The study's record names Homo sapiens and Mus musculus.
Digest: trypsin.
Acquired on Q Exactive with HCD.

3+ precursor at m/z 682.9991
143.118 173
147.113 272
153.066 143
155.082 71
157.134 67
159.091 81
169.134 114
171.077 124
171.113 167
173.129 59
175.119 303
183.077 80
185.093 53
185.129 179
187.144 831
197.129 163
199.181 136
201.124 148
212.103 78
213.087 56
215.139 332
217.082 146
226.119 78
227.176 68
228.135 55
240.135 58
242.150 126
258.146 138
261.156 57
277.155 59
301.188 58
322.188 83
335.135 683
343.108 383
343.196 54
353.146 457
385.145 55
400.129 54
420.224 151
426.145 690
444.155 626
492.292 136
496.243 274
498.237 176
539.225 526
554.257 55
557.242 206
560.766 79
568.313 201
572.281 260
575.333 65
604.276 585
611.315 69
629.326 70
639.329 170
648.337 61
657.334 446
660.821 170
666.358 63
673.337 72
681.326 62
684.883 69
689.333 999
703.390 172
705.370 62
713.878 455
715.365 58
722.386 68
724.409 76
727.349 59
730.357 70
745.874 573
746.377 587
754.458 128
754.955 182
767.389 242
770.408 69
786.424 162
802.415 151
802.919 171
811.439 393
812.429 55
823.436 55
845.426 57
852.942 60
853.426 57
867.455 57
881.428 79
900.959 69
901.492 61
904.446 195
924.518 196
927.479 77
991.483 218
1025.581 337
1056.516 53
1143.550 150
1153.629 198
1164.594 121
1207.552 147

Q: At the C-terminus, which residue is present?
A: R (arginine).

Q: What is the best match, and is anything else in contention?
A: [Gln->pyro-Glu]-QAC[Carbamidomethyl]TLLGISESHQM[Oxidation]GIFR, 99%

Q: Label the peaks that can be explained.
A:
m/z 155.082: a2+
m/z 175.119: y1+
m/z 183.077: b2+
m/z 240.135: int. GIS-H2O
m/z 258.146: int. GIS
m/z 322.188: y2+
m/z 343.108: b3+
m/z 426.145: b4-H2O+
m/z 444.155: b4+
m/z 492.292: y4+
m/z 496.243: y8++
m/z 539.225: b5-H2O+
m/z 557.242: b5+
m/z 560.766: y9++
m/z 572.281: y10-CH4SO++
m/z 575.333: y5-CH4SO+
m/z 604.276: y10++
m/z 639.329: y5+
m/z 657.334: y12-CH4SO++
m/z 660.821: y11++
m/z 689.333: y12++
m/z 703.390: y6-CH4SO+
m/z 713.878: y13-CH4SO++
m/z 727.349: b7+
m/z 745.874: y13++
m/z 746.377: y13++ isotope
m/z 767.389: y6+
m/z 802.415: y14++
m/z 802.919: y14++ isotope
m/z 852.942: y15++
m/z 904.446: y7+
m/z 927.479: y8-CH4SO+
m/z 991.483: y8+
m/z 1056.516: b10+
m/z 1143.550: b11+
m/z 1207.552: y10+

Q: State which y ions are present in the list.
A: y1, y2, y4, y5, y6, y7, y8, y9, y10, y11, y12, y13, y14 and y15.

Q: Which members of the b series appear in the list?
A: b2, b3, b4, b5, b7, b10 and b11.